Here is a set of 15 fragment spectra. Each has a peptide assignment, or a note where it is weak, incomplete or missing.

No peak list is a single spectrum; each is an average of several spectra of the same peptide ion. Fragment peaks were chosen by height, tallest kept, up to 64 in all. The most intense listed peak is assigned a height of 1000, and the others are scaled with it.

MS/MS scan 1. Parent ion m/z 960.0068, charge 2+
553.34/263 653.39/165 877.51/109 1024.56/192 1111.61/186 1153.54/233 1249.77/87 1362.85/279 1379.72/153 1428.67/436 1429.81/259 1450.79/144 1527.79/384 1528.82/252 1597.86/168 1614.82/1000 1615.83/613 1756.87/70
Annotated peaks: {"653.39": "y5", "877.51": "b6-18 or y7-18", "1024.56": "y8 or b7", "1111.61": "y9", "1153.54": "b8", "1379.72": "b10", "1428.67": "y12", "1429.81": "y12 M+1", "1450.79": "b11", "1527.79": "y13", "1528.82": "y13 M+1", "1597.86": "b12"}
Hits: {"[+304.2054]-SVETSSEEILAFFR": "99%"}
Modified residues: an iTRAQ 8-plex tag on the N-terminus
Share of listed intensity explained: 54%
Order not shown by the fragments: E3-S5, S6-E8, F13-R14

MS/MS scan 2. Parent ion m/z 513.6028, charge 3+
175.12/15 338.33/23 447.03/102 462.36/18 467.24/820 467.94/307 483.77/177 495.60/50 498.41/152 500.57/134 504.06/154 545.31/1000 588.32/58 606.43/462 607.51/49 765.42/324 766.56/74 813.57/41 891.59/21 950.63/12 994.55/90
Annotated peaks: {"175.12": "y1", "467.24": "y8^2", "545.31": "y4", "588.32": "b3-18", "606.43": "b3", "607.51": "b3 M+1", "765.42": "y6", "766.56": "y6 M+1", "813.57": "b6-18", "994.55": "b7"}
Hits: {"[+304.2054]-AETPAGYPC[+57.0215]IR": "90%"}
Modified residues: an iTRAQ 8-plex tag on the N-terminus and carbamidomethylation on C9
Share of listed intensity explained: 72%
Order not shown by the fragments: A1-T3, P4-A5, G6-Y7, P8-I10

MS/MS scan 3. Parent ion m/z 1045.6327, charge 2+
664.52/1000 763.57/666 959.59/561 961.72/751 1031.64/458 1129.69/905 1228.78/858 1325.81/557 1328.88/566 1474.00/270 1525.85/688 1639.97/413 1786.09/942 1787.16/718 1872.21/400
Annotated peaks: {"664.52": "y3", "763.57": "y4", "959.59": "b6", "961.72": "y6", "1129.69": "b8", "1228.78": "b9", "1325.81": "y10", "1525.85": "b12", "1639.97": "b13"}
Hits: {"[+304.2054]-ALEFGHAVVVVVNK[+304.2054]": "99%"}
Modified residues: an iTRAQ 8-plex tag on the N-terminus and an iTRAQ 8-plex tag on K14
Share of listed intensity explained: 66%
Order not shown by the fragments: A1-F4, G5-H6, A7-V8

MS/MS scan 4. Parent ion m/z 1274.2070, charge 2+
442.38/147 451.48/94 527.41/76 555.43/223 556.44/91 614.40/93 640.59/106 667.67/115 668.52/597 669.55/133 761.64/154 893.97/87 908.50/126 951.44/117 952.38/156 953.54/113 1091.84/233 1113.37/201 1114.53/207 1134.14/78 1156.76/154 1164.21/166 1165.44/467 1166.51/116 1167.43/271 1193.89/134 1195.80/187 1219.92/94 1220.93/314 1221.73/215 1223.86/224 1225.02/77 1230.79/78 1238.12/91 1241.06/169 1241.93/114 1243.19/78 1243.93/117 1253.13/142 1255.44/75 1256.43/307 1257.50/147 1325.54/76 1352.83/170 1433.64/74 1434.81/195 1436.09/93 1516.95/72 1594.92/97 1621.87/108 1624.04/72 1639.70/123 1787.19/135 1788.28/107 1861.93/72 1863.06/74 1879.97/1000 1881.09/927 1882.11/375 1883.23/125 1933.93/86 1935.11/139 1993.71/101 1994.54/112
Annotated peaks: {"442.38": "b1", "451.48": "y1", "527.41": "a2", "555.43": "b2", "556.44": "b2 M+1", "614.40": "y2", "640.59": "a3", "668.52": "b3", "669.55": "b3 M+1", "761.64": "y3", "908.50": "y4", "1195.80": "y7", "1223.86": "b9", "1225.02": "b9 M+1", "1352.83": "b10", "1621.87": "b13-18", "1787.19": "b14", "1788.28": "b14 M+1", "1861.93": "y14-18", "1879.97": "y14", "1881.09": "y14 M+1"}
Hits: {"[+304.2054]-HLIPSSNAVESTVFFYK[+304.2054]": "99%"}
Modified residues: an iTRAQ 8-plex tag on the N-terminus and an iTRAQ 8-plex tag on K17
Share of listed intensity explained: 43%
Order not shown by the fragments: P4-V9, S11-V13

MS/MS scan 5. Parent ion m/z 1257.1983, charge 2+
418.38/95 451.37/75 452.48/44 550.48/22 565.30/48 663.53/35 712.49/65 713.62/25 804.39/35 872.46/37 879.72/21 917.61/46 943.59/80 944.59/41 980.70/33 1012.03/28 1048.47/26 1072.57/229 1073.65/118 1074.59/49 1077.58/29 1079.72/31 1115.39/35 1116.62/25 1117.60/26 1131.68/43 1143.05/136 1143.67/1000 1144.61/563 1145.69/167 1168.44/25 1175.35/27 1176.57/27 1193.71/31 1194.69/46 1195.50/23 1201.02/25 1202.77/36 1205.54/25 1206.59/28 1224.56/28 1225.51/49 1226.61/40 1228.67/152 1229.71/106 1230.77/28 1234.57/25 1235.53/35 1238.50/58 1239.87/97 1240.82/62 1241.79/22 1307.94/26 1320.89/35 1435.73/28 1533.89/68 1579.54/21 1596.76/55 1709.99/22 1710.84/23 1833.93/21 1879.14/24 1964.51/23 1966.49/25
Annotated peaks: {"418.38": "b1", "451.37": "y1", "550.48": "y2", "663.53": "y3", "804.39": "b5", "879.72": "y5", "917.61": "b6", "980.70": "y6", "1077.58": "b7", "1079.72": "y7", "1193.71": "y8", "1206.59": "b8", "1533.89": "b11", "1709.99": "y12", "1710.84": "y12 M+1", "1833.93": "b14-17"}
Hits: {"[+304.2054]-LPAFALC[+57.0215]ENNVTSEIVK[+304.2054]": "90%"}
Modified residues: an iTRAQ 8-plex tag on the N-terminus, carbamidomethylation on C7 and an iTRAQ 8-plex tag on K17
Share of listed intensity explained: 13%
Order not shown by the fragments: P2-A5, S13-E14

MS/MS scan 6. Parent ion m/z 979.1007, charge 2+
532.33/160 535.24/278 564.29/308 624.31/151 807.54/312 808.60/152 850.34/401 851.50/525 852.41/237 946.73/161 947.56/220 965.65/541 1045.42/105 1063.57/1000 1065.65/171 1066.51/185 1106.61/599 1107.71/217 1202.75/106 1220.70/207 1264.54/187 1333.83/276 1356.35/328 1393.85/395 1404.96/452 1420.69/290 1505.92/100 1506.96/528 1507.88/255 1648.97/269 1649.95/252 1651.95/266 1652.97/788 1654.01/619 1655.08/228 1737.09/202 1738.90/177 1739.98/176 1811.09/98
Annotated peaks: {"535.24": "b2-18", "564.29": "y2", "624.31": "b3", "807.54": "y5", "808.60": "y5 M+1", "851.50": "b5", "852.41": "b5 M+1", "946.73": "b6-18", "947.56": "b6-17", "1063.57": "b7", "1106.61": "y8", "1107.71": "y8 M+1", "1202.75": "y9-17", "1220.70": "b9-17", "1333.83": "y10", "1393.85": "b11", "1404.96": "y11", "1506.96": "b12", "1507.88": "b12 M+1"}
Hits: {"[+304.2054]-TFANLLVSSGVLK[+304.2054]": "80%", "[+304.2054]-TFANLLVSSGVIK[+304.2054]": "20%"}
The sequence fits with Ile and with Leu.

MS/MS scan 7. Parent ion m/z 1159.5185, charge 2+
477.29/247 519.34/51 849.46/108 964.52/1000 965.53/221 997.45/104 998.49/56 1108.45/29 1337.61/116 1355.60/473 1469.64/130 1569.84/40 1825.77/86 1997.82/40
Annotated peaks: {"477.29": "b2", "519.34": "y4", "849.46": "b5", "964.52": "b6", "965.53": "b6 M+1", "997.45": "y7", "998.49": "y7 M+1", "1108.45": "y8-18", "1337.61": "y11-17", "1469.64": "y12", "1997.82": "b15-17"}
Hits: {"[+304.2054]-GDC[+57.0215]IVDGGNEWYENTER": "90%"}
Modified residues: an iTRAQ 8-plex tag on the N-terminus and carbamidomethylation on C3
Share of listed intensity explained: 78%
Order not shown by the fragments: G1-D2, C3-V5, G7-E10, W11-E13, N14-R17

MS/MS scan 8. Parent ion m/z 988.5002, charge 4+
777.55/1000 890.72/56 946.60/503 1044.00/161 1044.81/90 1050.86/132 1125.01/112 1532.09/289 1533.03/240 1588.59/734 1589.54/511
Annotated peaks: {"777.55": "y18^3", "946.60": "y6", "1044.00": "y26^3", "1532.09": "b26^2", "1588.59": "b27^2"}
Hits: {"[+304.2054]-AESETGEEGPMVTESDIQHIVSSWTGIPVEK[+304.2054]": "60%", "another sequence or form": "40%"}

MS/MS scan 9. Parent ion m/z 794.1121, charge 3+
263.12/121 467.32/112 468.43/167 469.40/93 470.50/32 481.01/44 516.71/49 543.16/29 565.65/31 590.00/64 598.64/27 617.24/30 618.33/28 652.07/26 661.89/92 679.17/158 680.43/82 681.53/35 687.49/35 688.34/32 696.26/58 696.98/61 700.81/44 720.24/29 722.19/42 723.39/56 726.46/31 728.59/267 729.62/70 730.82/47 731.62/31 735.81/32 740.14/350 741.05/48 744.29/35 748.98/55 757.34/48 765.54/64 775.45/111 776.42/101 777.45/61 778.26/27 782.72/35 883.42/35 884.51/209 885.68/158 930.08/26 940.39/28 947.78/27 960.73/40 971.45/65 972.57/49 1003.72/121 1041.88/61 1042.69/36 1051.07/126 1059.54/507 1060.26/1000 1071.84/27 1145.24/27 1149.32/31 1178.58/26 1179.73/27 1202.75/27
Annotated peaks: {"263.12": "y2", "617.24": "y5", "661.89": "b11^2", "740.14": "b13-18^2", "748.98": "b13^2", "884.51": "y8", "960.73": "b7", "971.45": "y9", "972.57": "y9 M+1", "1051.07": "b19-18^2 or b19-17^2", "1059.54": "b19^2", "1178.58": "b9", "1202.75": "y12"}
Hits: {"[+304.2054]-GPALAFVAFGSSSPGLQILPF": "90%"}
Modified residues: an iTRAQ 8-plex tag on the N-terminus
Share of listed intensity explained: 30%
Order not shown by the fragments: G1-V7, A8-F9, G10-S11, P14-L16, Q17-L19, P20-F21

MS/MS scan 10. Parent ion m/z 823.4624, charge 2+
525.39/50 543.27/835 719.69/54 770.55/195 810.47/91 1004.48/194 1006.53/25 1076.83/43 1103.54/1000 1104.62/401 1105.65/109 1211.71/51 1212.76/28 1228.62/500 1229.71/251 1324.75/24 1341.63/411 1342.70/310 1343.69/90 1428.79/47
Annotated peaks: {"525.39": "y5-18", "543.27": "y5", "810.47": "y8-17", "1004.48": "b7", "1103.54": "b8", "1104.62": "b8 M+1", "1211.71": "y12-17", "1212.76": "y12-17 M+1", "1228.62": "y12", "1229.71": "y12 M+1"}
Hits: {"[+304.2054]-LSTNVQGVPVDGR": "90%"}
Modified residues: an iTRAQ 8-plex tag on the N-terminus
Share of listed intensity explained: 72%
Order not shown by the fragments: S2-G7, P9-R13

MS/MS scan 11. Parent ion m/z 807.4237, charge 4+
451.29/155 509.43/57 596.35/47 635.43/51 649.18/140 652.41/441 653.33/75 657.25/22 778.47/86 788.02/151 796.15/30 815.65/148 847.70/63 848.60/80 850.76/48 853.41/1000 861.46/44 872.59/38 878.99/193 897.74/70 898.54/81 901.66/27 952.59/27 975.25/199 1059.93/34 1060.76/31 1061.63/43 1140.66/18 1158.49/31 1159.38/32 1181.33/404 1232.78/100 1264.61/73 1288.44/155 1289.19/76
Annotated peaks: {"451.29": "y1", "635.43": "y4-17", "649.18": "y16-18^3", "652.41": "y4", "653.33": "y4 M+1", "848.60": "y6-18", "1181.33": "b19^2", "1264.61": "b9", "1288.44": "b21^2"}
Hits: {"[+304.2054]-VPSLEDDFGPEAGEYLHTVTLGSGK[+304.2054]": "60%", "another sequence or form": "40%"}

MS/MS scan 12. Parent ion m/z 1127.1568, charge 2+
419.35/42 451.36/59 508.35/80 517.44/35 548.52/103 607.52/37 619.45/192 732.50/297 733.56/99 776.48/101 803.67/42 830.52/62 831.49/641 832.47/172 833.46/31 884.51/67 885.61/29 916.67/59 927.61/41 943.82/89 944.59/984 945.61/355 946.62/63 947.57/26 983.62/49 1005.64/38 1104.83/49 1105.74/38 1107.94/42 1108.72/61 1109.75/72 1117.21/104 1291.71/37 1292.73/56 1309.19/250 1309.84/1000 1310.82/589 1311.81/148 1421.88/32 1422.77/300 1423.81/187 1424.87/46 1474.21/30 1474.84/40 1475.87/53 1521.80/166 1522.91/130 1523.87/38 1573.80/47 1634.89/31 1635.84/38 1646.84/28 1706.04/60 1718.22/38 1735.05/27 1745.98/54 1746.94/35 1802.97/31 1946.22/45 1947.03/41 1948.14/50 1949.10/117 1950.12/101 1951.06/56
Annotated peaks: {"419.35": "b1", "451.36": "y1", "508.35": "y2", "548.52": "b2", "607.52": "y3", "619.45": "b3", "732.50": "b4", "733.56": "b4 M+1", "803.67": "a5", "831.49": "b5", "832.47": "b5 M+1", "884.51": "y5", "885.61": "y5 M+1", "916.67": "a6", "927.61": "b6-17", "944.59": "b6", "945.61": "b6 M+1", "983.62": "y6", "1291.71": "y9-18", "1292.73": "y9-17", "1309.84": "y9", "1310.82": "y9 M+1", "1422.77": "y10", "1423.81": "y10 M+1", "1521.80": "y11", "1522.91": "y11 M+1", "1634.89": "y12", "1635.84": "y12 M+1", "1646.84": "b12", "1706.04": "y13", "1745.98": "b13", "1746.94": "b13 M+1", "1802.97": "b14"}
Hits: {"[+304.2054]-NEAIVIPTQVNYVGK[+304.2054]": "99%"}
Modified residues: an iTRAQ 8-plex tag on the N-terminus and an iTRAQ 8-plex tag on K15
Share of listed intensity explained: 76%
Order not shown by the fragments: P7-Q9, N11-Y12

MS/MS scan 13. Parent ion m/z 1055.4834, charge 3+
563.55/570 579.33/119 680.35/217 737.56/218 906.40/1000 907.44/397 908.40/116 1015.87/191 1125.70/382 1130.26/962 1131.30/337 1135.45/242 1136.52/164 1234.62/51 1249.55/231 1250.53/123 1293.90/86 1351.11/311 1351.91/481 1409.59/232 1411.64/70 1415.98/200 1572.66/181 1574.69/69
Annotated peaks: {"579.33": "y4", "680.35": "y5", "737.56": "b1", "906.40": "y7", "907.44": "y7 M+1", "1015.87": "b13^2", "1130.26": "b15^2", "1135.45": "y9", "1136.52": "y9 M+1", "1249.55": "y10", "1250.53": "y10 M+1", "1293.90": "b18^2", "1351.11": "b19^2", "1409.59": "y11", "1415.98": "b20^2", "1572.66": "y12"}
Hits: {"[+304.2054]-K[+304.2054]AGGSDPLEEYC[+57.0215]NDNPETDEC[+57.0215]R": "90%"}
Modified residues: an iTRAQ 8-plex tag on the N-terminus, an iTRAQ 8-plex tag on K1, carbamidomethylation on C12 and carbamidomethylation on C21
Share of listed intensity explained: 70%
Order not shown by the fragments: A2-E10, D14-N15, P16-E17, C21-R22

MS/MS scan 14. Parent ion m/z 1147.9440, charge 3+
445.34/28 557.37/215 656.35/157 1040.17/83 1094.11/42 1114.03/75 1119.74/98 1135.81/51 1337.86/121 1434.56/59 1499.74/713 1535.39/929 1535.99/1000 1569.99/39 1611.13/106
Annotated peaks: {"557.37": "y5", "656.35": "y6", "1434.56": "b23-18^2", "1499.74": "b24^2", "1535.39": "b25^2", "1611.13": "b12"}
Hits: {"[+304.2054]-TATFC[+57.0215]SGVLQQLDYALLQC[+57.0215]QALVLAPTR": "60%", "another sequence or form": "40%"}

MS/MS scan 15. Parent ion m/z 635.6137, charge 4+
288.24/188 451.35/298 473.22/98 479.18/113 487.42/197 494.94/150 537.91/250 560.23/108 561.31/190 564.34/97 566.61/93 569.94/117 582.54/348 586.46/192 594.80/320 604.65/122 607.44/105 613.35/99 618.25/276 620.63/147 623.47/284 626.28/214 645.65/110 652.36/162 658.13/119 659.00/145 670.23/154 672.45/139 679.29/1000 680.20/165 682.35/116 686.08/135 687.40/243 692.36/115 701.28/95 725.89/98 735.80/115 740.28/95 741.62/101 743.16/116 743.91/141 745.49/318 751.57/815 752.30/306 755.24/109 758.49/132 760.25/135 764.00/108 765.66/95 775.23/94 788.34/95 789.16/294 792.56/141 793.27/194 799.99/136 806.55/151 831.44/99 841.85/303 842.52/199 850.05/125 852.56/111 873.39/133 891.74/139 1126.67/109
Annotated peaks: {"288.24": "y2", "487.42": "y4", "586.46": "y5", "687.40": "y6", "692.36": "b12^2", "758.49": "y7", "806.55": "b14^2", "841.85": "b15^2", "891.74": "b16^2", "1126.67": "b21^2"}
Hits: {"[+304.2054]-SMIGHLLGAAGAVEAVATVQAIR": "90%"}
Modified residues: an iTRAQ 8-plex tag on the N-terminus
Share of listed intensity explained: 15%
Order not shown by the fragments: S1-A12, V13-E14, Q20-A21, I22-R23

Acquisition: Taxon: Arabidopsis thaliana. The data were collected using CID fragmentation. Fragments were measured at unit resolution, so match them within 0.5 m/z.